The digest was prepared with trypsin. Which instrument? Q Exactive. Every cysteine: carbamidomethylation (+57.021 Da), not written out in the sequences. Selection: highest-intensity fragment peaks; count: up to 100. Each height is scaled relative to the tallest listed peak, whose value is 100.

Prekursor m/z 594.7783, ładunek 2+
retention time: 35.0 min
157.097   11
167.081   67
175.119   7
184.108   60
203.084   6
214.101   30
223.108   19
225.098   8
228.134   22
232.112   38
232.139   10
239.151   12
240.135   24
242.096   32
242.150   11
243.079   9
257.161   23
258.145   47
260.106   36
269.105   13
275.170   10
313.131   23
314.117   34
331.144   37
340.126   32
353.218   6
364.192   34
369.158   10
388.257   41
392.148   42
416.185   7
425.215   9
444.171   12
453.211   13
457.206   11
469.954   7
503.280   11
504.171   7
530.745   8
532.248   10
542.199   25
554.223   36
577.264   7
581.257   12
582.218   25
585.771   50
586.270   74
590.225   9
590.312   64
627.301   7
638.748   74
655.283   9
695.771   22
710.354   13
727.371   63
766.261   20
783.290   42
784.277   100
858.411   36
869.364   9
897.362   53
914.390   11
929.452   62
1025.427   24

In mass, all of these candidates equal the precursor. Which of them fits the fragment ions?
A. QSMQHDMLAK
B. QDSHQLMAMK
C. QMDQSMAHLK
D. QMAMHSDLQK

Best fit: D

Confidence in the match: 0.99
Annotation: y2 (275.170), y3 (388.257), y4 (503.280), y5 (590.312), y6 (727.371), y6(2+) (364.192), y7 (858.411), y8 (929.452), y9(2+) (530.745), b2 (260.106), b3 (331.144), b8 (914.390), y2-18 (257.161), y2-17 (258.145), y6-17 (710.354), b2-18 (242.096), b2-17 (243.079), b3-18 (313.131), b3-17 (314.117), b4-18 (444.171), b5-17 (582.218), b7-18 (783.290), b7-17 (784.277), b7-18(2+) (392.148), b8-17 (897.362), b9-17 (1025.427), a2 (232.112), parent-18(2+) (585.771), parent-17(2+) (586.270), int. MA (203.084), int. HS (225.098), int. LQ (242.150), int. MH (269.105), int. HSD (340.126), int. HSDL (453.211)